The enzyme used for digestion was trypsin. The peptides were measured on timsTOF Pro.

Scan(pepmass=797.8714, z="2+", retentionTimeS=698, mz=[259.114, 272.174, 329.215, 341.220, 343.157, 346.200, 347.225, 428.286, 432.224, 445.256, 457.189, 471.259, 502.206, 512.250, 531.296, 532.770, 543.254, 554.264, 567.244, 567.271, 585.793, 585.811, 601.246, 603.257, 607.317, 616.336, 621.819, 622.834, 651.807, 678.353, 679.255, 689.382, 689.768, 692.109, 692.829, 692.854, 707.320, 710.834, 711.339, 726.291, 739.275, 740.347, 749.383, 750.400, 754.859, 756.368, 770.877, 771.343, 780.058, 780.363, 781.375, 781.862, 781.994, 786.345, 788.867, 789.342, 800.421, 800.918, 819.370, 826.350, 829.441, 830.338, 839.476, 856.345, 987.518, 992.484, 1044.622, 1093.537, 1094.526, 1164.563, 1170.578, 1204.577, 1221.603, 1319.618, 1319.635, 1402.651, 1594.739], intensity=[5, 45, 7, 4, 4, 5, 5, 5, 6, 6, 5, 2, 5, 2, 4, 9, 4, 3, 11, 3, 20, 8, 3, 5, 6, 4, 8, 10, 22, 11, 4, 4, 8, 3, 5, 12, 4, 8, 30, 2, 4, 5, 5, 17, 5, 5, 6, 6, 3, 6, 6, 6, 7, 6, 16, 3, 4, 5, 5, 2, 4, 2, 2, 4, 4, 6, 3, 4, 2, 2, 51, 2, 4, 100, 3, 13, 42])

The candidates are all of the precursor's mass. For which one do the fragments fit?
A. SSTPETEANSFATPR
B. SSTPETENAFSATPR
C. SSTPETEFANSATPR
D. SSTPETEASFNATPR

B
b and y ions with a match: 9 for A, 11 for B, 9 for C and 8 for D.

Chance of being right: 0.99
Fragment ions: y2 (272.17) | y8++ (432.22) | internal-PETE (457.19) | b5 (502.21) | y5 (531.30) | b6 (603.26) | y12-NH3++ (651.81) | y6 (678.35) | y13++ (710.83) | y7 (749.38) | p-H2O++ (788.87) | p-NH3++ (789.34) | y9 (992.48) | y10 (1093.54) | y11-H2O (1204.58) | y12 (1319.62) | y13-H2O (1402.65) | p (1594.74)